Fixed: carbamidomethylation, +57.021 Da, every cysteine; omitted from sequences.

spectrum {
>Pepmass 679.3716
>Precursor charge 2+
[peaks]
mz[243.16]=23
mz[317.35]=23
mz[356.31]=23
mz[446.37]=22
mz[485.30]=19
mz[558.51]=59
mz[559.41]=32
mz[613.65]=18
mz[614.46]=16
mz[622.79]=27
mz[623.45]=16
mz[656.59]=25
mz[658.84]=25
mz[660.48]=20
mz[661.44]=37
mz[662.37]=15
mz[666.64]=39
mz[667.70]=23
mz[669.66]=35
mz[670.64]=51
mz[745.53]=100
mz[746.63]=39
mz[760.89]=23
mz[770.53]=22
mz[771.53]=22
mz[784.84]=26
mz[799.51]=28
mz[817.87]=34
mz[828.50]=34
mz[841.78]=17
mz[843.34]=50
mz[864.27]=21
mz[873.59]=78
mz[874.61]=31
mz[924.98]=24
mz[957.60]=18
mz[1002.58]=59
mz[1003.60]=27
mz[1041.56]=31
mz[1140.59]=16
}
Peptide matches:
* [Acetyl]-AEIEKWIEVAK (high)
Formula: C63H100N14O19
Backbone bonds with an ion: 8 of 10
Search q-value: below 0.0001
Residues whose order the peaks leave open: A1-E2, A10-K11
Matched peaks: 243.16: b2 | 317.35: y3 | 356.31: b3 | 446.37: y4 | 485.30: b4 | 558.51: y9 2+ | 559.41: y5 | 670.64: prec-H2O 2+ | 745.53: y6 | 746.63: y6 M+1 | 799.51: b6 | 873.59: y7 | 874.61: y7 M+1 | 1002.58: y8 | 1003.60: y8 M+1 | 1041.56: b8 | 1140.59: b9

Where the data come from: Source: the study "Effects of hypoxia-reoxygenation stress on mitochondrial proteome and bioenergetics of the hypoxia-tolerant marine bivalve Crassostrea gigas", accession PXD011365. Sampled organism(s): Magallana gigas. Conditions of this sample: material: gill mitochondria; extract: phosphoprotein-enriched mitochondrial proteins. Digest: trypsin. Fragment m/z values are accurate only to about 0.5.